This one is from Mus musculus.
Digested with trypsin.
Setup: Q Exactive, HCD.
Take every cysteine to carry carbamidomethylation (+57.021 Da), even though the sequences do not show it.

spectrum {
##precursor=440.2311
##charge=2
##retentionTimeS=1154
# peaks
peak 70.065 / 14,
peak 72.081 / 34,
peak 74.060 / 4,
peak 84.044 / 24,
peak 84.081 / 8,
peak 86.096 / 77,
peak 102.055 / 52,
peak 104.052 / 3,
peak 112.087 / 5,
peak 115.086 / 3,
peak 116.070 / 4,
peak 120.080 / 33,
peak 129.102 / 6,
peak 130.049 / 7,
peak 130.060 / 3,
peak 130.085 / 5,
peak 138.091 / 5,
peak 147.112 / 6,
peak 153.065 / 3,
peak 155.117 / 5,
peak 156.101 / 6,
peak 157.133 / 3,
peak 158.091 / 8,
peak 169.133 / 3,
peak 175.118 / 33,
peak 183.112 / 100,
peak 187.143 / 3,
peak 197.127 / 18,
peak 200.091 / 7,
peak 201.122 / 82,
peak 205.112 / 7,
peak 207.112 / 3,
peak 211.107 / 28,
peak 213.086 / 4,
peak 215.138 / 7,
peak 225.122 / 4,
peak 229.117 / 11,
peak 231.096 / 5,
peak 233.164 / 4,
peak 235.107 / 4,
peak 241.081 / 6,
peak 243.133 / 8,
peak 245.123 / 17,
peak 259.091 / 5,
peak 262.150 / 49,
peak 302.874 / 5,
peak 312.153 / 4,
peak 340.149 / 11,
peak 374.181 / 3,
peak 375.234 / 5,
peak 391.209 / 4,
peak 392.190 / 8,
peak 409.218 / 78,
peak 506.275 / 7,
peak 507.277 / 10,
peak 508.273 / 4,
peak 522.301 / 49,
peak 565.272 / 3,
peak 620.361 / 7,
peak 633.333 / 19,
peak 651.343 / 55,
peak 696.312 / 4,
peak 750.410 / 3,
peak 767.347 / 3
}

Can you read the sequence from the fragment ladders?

The neutral mass calculated from the precursor m/z 440.2311 and charge 2+ is 878.448 Da.

With water plus a proton (19.018) as the starting point, the y ladder from the C-terminus reads:
y1 175.118: +156.100 = R
y2 262.150: +87.032 = S
y3 409.218: +147.068 = F
y4 522.301: +113.083 = L/I
y5 651.343: +129.042 = E
y6 750.410: +99.067 = V
From the final y ion to the full peptide (MH+): 129.04 = E

The matched peptide reads EVELFSR and has a calculated mass of 878.450 Da. The steps do not tell L from I, so the letters chosen there are not shown by the ladders.

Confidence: 99%
Fragment ions: 175.118 (y1) | 262.150 (y2) | 409.218 (y3) | 522.301 (y4) | 651.343 (y5) | 750.410 (y6) | 229.117 (b2) | 158.091 (y1-NH3) | 245.123 (y2-NH3) | 391.209 (y3-H2O) | 392.190 (y3-NH3) | 633.333 (y5-H2O) | 211.107 (b2-H2O) | 340.149 (b3-H2O) | 102.055 (a1) | 201.122 (a2) | 207.112 (internal FS-CO) | 215.138 (internal EL-CO) | 225.122 (internal EL-H2O) | 235.107 (internal FS) | 243.133 (internal EL) | 72.081 (imm V) | 84.044 (imm E-H2O) | 86.096 (imm L/I) | 112.087 (imm R-NH3) | 120.080 (imm F)